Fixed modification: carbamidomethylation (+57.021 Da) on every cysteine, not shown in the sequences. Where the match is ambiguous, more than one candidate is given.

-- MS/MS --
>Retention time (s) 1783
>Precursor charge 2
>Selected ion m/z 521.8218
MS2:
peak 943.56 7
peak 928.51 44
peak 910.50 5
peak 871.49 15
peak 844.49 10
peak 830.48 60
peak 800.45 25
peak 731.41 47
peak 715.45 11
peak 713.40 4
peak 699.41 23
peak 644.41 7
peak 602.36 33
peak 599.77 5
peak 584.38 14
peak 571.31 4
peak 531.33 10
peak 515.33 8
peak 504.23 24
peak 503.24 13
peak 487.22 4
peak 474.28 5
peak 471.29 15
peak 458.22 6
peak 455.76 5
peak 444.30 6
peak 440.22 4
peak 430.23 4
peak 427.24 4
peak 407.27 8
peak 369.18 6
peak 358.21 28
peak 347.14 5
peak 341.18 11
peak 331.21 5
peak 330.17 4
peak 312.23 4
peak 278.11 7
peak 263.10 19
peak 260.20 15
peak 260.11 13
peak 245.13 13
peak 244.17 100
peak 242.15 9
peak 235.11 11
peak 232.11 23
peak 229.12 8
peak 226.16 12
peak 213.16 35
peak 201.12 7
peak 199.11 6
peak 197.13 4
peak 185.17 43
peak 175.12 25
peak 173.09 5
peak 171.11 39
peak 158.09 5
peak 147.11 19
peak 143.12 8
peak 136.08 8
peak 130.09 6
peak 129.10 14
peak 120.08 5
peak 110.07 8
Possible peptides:
1) VLVESAIVGR 90%
Modified residues: none; Formula: C46H83N13O14; Theoretical neutral mass: 1041.6182 Da; Intensity explained: 29%; Observed mass: 1041.629 Da; Order not fixed by the main ion series: V8-G9
Fragment assignments: 158.09 -> y1-NH3, 175.12 -> y1, 185.17 -> a2, 213.16 -> b2, 312.23 -> b3, 331.21 -> y3, 444.30 -> y4, 515.33 -> y5, 602.36 -> y6, 713.40 -> y7-H2O, 731.41 -> y7, 830.48 -> y8, 943.56 -> y9
Probable second peptide in the scan: LGATDLINPK (2+, m/z 521.30): 147.11 -> y1, 171.11 -> b2, 242.15 -> b3, 244.17 -> y2, 358.21 -> y3, 458.22 -> b5, 571.31 -> b6, 584.38 -> y5, 699.41 -> y6, 800.45 -> y7, 871.49 -> y8, 928.51 -> y9

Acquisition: Digestion enzyme: trypsin. Spectra were acquired by HCD fragmentation; the instrument was Orbitrap Fusion Lumos.